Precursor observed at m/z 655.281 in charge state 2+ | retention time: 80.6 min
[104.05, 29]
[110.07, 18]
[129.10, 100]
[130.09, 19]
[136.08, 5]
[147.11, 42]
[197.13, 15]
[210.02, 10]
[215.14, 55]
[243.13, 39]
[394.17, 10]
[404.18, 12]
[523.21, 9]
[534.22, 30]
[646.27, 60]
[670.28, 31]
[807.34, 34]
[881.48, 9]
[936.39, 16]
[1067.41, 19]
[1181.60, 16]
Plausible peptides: {"ELMEHFEC(cam)SK": "99%"}
Intensity explained: 87%; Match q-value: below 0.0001; Source protein: GntR family transcriptional regulator (PP_0620, Q88Q75); Protein's organism: Pseudomonas putida; Stretches of unproven order: E1-L2, C8-S9
Interpreted peaks: {"147.11": "y_1", "394.17": "y_3", "523.21": "y_4", "670.28": "y_5", "807.34": "y_6", "404.18": "y_6++", "936.39": "y_7", "534.22": "y_8++", "243.13": "b_2", "129.10": "y_1-H2O", "130.09": "y_1-NH3", "215.14": "a_2", "646.27": "parent-H2O++", "104.05": "imm. M", "110.07": "imm. H"}

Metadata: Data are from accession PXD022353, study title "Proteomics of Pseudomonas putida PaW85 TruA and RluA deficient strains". Taxon: Pseudomonas putida KT2440. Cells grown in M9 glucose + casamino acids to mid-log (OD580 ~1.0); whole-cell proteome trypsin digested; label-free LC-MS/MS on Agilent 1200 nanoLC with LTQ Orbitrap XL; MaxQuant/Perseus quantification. Protein cleavage by trypsin. Source instrument: LTQ Orbitrap XL.